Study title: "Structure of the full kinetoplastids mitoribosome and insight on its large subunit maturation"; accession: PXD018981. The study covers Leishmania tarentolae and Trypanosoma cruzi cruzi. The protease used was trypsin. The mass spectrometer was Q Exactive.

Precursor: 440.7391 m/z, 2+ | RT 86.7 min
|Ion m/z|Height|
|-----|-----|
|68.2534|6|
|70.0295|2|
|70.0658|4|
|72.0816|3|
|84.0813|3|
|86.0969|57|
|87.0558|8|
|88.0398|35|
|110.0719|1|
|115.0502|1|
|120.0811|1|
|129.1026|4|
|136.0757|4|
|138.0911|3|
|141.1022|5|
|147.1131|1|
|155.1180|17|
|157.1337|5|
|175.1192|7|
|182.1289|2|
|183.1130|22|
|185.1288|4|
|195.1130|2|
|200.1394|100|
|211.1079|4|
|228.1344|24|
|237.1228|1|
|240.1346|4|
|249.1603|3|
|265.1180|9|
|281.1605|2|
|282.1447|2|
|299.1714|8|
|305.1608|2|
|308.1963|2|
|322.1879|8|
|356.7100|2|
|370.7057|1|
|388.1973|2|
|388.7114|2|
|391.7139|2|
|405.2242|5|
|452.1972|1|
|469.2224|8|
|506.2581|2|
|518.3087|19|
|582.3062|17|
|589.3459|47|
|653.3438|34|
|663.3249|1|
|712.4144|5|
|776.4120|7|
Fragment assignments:
ion	m/z
imm(L/I)	86.0969
a1	87.0558
imm(F)	120.0811
int. LA-CO	157.1337
y1	175.1192
int. LA	185.1288
a2	200.1394
b2-NH3	211.1079
b2	228.1344
b3-H2O	281.1605
b3-NH3	282.1447
b3	299.1714
y2-NH3	305.1608
y2	322.1879
y3-CH4SO	405.2242
y3-NH3	452.1972
y3	469.2224
y4-CH4SO	518.3087
y4	582.3062
y5-CH4SO	589.3459
y5	653.3438
Call: NLALM[+15.9949]FR
ID confidence: very high, 99%
Chemical formula: C39H65N11O10S
Monoisotopic mass: 879.4637 Da
Precursor error: -0.0 ppm
Explained intensity: 69%
Backbone bonds with an ion: 5 of 6
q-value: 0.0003
Species: Leishmania tarentolae
Neutral mass: 879.464 Da